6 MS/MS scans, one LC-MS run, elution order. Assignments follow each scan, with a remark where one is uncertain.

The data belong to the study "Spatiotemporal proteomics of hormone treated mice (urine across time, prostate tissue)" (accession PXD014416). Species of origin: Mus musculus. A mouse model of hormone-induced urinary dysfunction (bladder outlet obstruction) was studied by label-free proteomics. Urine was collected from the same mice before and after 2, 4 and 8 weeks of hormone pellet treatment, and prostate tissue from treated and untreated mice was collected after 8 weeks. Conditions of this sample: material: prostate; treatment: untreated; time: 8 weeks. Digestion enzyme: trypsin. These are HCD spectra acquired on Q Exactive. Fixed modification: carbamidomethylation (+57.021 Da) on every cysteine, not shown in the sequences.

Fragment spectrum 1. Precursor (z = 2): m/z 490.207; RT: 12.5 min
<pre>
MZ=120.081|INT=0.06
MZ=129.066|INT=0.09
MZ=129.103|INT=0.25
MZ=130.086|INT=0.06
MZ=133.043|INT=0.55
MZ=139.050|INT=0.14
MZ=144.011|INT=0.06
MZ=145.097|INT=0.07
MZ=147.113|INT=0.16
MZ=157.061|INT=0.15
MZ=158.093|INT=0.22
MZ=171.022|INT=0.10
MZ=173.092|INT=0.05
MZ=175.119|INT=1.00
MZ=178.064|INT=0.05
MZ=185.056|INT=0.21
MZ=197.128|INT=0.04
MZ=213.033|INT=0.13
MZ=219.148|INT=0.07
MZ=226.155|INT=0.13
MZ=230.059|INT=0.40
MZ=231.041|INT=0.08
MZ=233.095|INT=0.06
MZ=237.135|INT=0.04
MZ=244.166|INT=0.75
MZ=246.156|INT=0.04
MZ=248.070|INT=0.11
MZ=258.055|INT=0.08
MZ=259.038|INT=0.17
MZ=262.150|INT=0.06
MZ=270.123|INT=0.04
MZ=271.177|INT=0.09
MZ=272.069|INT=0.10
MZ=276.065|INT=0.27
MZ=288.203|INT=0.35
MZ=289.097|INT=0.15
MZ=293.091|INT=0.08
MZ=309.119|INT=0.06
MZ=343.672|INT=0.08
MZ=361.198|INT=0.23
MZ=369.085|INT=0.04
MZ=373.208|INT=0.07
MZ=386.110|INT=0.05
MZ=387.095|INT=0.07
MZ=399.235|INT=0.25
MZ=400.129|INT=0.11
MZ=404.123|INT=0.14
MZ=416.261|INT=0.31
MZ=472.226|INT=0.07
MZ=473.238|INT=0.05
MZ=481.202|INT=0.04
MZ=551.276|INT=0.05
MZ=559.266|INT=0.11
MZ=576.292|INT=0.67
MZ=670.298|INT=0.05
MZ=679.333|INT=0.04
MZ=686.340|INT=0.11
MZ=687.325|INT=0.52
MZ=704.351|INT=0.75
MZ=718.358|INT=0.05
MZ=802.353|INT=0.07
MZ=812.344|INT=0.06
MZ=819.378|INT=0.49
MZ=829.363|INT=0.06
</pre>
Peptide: CDQCQLR
Confidence in the match: almost certain, 99%
Next best: none found
Cleavages seen: 6 of 6 | Order taken from the database: none
Labelled peaks: 175.119 = y1, 288.203 = y2, 416.261 = y3, 576.292 = y4, 704.351 = y5, 819.378 = y6, 276.065 = b2, 404.123 = b3, 158.093 = y1-NH3, 271.177 = y2-NH3, 399.235 = y3-NH3, 559.266 = y4-NH3, 687.325 = y5-NH3, 802.353 = y6-NH3, 258.055 = b2-H2O, 386.110 = b3-H2O, 387.095 = b3-NH3, 133.043 = a1, 248.070 = a2, 481.202 = precursor-H2O^2, 289.097 = int. QC

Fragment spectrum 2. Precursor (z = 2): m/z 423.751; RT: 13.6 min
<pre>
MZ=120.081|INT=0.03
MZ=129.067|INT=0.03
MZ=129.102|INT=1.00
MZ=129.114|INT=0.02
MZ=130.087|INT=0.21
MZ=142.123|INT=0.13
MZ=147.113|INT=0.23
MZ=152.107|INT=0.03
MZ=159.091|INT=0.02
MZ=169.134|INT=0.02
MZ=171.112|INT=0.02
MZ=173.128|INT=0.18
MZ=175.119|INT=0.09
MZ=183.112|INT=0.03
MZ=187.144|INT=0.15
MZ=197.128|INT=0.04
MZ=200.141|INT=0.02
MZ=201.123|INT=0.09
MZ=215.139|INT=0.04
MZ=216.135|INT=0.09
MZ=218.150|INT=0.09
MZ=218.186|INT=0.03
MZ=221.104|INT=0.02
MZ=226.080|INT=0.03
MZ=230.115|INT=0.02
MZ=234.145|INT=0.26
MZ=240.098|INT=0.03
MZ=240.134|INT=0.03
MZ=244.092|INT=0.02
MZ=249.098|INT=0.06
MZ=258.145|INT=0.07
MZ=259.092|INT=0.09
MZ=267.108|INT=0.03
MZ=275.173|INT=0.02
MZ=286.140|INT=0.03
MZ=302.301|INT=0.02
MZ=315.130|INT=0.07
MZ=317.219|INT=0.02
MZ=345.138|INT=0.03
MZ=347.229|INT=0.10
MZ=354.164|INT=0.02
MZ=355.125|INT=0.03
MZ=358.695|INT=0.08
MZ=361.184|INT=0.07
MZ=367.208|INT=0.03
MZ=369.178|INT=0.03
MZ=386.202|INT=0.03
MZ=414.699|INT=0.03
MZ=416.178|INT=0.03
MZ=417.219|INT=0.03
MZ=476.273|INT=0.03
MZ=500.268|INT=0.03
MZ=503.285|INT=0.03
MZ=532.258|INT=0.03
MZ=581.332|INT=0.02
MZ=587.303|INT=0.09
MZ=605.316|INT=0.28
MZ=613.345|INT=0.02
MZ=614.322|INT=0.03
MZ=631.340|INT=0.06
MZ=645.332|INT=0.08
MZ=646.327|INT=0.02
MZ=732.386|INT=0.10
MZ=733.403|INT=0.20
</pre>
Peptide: LKEEISK
Confidence in the match: highly likely, 90%
Next best: none found
Cleavages seen: 6 of 6 | Order taken from the database: none
Labelled peaks: 147.113 = y1, 234.145 = y2, 347.229 = y3, 476.273 = y4, 605.316 = y5, 733.403 = y6, 367.208 = y6^2, 500.268 = b4, 613.345 = b5, 129.102 = y1-H2O, 130.087 = y1-NH3, 216.135 = y2-H2O, 587.303 = y5-H2O, 358.695 = y6-NH3^2

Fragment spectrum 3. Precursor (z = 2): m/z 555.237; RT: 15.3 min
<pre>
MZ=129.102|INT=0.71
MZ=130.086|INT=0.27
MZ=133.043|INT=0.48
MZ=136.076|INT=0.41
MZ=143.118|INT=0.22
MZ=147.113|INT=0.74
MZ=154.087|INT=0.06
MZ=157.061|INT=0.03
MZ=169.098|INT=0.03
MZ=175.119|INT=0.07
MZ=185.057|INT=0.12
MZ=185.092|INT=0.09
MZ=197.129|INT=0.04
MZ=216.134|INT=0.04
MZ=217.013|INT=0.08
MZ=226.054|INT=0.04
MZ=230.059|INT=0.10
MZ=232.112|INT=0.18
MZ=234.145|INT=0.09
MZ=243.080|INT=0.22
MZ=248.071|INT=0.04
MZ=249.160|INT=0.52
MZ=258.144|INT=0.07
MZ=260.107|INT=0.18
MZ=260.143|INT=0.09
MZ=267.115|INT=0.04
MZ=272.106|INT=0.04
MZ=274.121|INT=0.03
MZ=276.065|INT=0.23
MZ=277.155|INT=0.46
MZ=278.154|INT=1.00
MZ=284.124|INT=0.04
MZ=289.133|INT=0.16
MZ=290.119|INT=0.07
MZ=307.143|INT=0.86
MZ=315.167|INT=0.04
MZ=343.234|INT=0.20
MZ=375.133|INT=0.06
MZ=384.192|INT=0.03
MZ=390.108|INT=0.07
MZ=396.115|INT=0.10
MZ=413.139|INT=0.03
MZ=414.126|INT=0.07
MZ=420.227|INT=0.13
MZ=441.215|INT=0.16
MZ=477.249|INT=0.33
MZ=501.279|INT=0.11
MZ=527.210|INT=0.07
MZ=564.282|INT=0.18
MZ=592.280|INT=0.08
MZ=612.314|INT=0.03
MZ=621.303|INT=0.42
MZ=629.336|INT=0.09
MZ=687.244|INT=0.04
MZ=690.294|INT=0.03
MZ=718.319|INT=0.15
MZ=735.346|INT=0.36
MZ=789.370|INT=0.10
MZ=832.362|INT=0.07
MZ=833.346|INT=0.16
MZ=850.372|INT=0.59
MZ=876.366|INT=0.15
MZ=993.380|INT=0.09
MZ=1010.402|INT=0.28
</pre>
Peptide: VCDNGSGLCK
Confidence in the match: almost certain, 99%
Next best: none found
Cleavages seen: 9 of 9 | Order taken from the database: none
Labelled peaks: 147.113 = y1, 307.143 = y2, 420.227 = y3, 477.249 = y4, 564.282 = y5, 621.303 = y6, 735.346 = y7, 850.372 = y8, 1010.402 = y9, 260.107 = b2, 375.133 = b3, 129.102 = y1-H2O, 130.086 = y1-NH3, 289.133 = y2-H2O, 290.119 = y2-NH3, 718.319 = y7-NH3, 832.362 = y8-H2O, 833.346 = y8-NH3, 993.380 = y9-NH3, 232.112 = a2, 248.071 = int. CD-CO, 258.144 = int. SGL, 274.121 = int. LC, 276.065 = int. CD, 315.167 = int. GSGL, 390.108 = int. CDN, 133.043 = immonium C(cam)

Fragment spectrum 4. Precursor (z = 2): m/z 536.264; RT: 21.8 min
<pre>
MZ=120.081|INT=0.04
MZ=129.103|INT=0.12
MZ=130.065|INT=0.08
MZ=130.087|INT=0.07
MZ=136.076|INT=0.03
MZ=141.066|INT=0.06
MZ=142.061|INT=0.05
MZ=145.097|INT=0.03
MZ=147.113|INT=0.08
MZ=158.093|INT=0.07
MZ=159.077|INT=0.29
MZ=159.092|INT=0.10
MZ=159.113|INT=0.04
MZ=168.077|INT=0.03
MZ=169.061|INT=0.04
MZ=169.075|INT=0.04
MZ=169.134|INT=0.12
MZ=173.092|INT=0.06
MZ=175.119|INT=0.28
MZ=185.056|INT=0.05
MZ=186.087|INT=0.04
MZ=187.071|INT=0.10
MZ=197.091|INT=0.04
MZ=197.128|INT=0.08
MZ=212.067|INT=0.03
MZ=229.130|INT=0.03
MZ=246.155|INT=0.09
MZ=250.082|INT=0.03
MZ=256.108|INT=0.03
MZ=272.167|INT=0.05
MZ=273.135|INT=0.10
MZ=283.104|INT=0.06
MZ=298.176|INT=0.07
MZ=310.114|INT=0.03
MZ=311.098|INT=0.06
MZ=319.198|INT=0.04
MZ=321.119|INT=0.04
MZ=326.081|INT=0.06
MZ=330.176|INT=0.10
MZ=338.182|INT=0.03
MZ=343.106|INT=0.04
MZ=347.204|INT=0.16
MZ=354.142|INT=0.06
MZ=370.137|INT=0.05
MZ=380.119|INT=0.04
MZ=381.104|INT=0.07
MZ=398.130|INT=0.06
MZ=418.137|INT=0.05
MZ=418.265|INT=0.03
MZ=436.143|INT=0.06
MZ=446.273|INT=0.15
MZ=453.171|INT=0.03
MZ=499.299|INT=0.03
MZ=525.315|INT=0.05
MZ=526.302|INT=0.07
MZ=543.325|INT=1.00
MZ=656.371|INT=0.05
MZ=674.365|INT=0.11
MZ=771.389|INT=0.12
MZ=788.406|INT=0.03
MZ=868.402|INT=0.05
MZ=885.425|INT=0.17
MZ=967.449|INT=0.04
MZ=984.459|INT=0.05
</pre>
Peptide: NWDTHVTAK
Confidence in the match: more likely than not, 80%
Next best: none found
Labelled peaks: 147.113 = y1, 319.198 = y3, 418.265 = y4, 656.371 = y6, 771.389 = y7, 129.103 = y1-H2O, 130.087 = y1-NH3, 273.135 = a2, 159.092 = immonium W

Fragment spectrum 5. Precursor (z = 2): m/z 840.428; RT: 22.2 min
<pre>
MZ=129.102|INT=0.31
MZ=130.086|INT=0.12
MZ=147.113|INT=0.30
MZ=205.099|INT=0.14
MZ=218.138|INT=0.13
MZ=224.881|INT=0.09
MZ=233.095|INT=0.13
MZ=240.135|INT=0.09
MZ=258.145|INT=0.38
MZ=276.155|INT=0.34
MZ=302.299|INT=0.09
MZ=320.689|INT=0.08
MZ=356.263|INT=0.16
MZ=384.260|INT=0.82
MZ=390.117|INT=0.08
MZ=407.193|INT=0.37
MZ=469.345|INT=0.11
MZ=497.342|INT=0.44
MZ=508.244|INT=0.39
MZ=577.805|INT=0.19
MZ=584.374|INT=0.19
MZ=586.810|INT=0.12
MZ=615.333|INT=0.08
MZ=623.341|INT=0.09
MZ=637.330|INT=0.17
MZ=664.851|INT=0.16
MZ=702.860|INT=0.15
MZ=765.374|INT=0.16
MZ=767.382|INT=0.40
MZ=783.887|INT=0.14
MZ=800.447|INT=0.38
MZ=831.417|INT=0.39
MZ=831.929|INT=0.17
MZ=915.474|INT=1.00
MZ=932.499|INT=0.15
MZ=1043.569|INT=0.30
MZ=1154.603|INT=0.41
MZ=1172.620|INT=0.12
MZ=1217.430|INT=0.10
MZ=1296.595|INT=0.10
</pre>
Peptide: LGGK(+28.03)LSSEDKETMEK
Confidence in the match: highly likely, 85%
Next best: none found
Cleavages seen: 11 of 14 | Order taken from the database: G2-K4, S7-E8
Labelled peaks: 147.113 = y1, 276.155 = y2, 407.193 = y3, 508.244 = y4, 765.374 = y6, 1296.595 = y11, 783.887 = y14^2, 384.260 = b4, 497.342 = b5, 584.374 = b6, 800.447 = b8, 915.474 = b9, 1043.569 = b10, 1172.620 = b11, 586.810 = b11^2, 637.330 = b12^2, 702.860 = b13^2, 767.382 = b14^2, 129.102 = y1-H2O, 130.086 = y1-NH3, 258.145 = y2-H2O, 1154.603 = b11-H2O, 577.805 = b11-H2O^2, 356.263 = a4, 469.345 = a5, 831.417 = precursor-H2O^2, 831.929 = precursor-NH3^2, 205.099 = int. TM-CO, 233.095 = int. TM

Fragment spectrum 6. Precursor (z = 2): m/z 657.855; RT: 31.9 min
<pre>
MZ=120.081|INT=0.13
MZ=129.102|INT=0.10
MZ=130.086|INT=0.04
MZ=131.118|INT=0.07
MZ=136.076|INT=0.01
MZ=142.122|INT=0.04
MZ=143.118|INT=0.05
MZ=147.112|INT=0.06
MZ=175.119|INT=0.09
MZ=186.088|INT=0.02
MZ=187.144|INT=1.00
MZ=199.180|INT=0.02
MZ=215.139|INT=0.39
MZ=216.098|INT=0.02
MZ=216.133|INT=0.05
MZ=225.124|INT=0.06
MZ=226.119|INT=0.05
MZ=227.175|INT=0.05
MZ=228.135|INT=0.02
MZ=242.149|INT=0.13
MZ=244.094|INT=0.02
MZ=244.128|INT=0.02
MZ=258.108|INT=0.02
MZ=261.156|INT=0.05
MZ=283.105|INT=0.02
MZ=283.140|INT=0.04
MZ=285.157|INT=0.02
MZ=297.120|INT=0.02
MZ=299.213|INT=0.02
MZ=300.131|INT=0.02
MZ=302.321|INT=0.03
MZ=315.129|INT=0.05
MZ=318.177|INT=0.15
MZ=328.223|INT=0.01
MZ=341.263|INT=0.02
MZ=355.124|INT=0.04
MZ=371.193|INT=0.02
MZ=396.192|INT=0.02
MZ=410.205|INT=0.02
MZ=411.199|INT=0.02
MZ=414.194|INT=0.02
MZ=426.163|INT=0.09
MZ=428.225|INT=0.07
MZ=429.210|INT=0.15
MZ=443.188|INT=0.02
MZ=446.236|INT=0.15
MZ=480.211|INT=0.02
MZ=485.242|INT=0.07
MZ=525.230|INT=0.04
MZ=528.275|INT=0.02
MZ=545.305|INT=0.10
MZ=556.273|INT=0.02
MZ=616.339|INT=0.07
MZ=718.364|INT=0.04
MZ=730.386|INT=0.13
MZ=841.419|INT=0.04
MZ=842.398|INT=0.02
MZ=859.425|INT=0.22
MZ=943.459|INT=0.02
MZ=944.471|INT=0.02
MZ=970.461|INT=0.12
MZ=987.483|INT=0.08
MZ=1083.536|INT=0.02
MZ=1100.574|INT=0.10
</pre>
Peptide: TILQENAVQGNK
Confidence in the match: almost certain, 99%
Next best: none found
Cleavages seen: 10 of 11 | Order taken from the database: T1-I2
Labelled peaks: 147.112 = y1, 261.156 = y2, 318.177 = y3, 446.236 = y4, 545.305 = y5, 616.339 = y6, 730.386 = y7, 859.425 = y8, 987.483 = y9, 1100.574 = y10, 215.139 = b2, 328.223 = b3, 129.102 = y1-H2O, 130.086 = y1-NH3, 244.128 = y2-NH3, 428.225 = y4-H2O, 429.210 = y4-NH3, 528.275 = y5-NH3, 841.419 = y8-H2O, 842.398 = y8-NH3, 970.461 = y9-NH3, 485.242 = y9-H2O^2, 1083.536 = y10-NH3, 187.144 = a2, 186.088 = int. NA, 199.180 = int. IL-CO, 216.098 = int. EN-CO, 227.175 = int. IL, 228.135 = int. VQ, 242.149 = int. LQ, 244.094 = int. EN, 258.108 = int. QE, 285.157 = int. NAV, 297.120 = int. ENA-H2O, 300.131 = int. QGN, 315.129 = int. ENA, 371.193 = int. LQE, 443.188 = int. QENA